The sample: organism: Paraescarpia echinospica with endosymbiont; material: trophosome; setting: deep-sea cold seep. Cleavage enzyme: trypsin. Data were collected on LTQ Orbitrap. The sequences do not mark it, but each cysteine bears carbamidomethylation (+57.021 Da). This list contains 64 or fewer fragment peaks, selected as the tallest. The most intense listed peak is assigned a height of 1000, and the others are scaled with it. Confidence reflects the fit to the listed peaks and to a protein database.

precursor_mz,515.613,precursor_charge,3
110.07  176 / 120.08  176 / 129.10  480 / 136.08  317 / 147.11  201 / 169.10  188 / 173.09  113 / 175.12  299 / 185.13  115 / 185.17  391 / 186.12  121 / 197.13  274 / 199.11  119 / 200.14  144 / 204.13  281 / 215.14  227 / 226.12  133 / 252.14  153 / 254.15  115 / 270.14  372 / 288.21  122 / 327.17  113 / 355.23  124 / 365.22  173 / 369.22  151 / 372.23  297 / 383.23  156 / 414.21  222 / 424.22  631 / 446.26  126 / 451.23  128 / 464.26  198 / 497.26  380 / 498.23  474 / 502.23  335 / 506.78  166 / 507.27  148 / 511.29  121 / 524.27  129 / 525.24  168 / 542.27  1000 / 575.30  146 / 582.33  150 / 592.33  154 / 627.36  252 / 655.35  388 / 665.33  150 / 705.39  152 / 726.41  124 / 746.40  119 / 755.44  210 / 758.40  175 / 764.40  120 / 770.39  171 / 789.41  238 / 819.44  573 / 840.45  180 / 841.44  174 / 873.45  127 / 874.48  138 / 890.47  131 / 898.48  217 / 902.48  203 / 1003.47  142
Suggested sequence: QREQIANLQM[Oxidation]LGK - 99%
Formula: C64H113N21O21S
Theoretical neutral mass: 1543.8141 Da
Precursor neutral mass: 1543.817 Da
Order not fixed by the main ion series: Q1-E3, L8-Q9, M10-L11
Peaks accounted for:
b(4): 542.27
y(7): 819.44
y(1)-H2O: 129.10
b(5): 655.35
y(2): 204.13
a(5): 627.36
b(3): 414.21
y(7)-CH4SO: 755.44
y(1): 147.11
y(4): 464.26
b(7): 840.45
b(4)-NH3: 525.24
y(6): 705.39
y(5)-NH3: 575.30
y(8): 890.47
y(8)-NH3: 873.45
y(2)-H2O: 186.12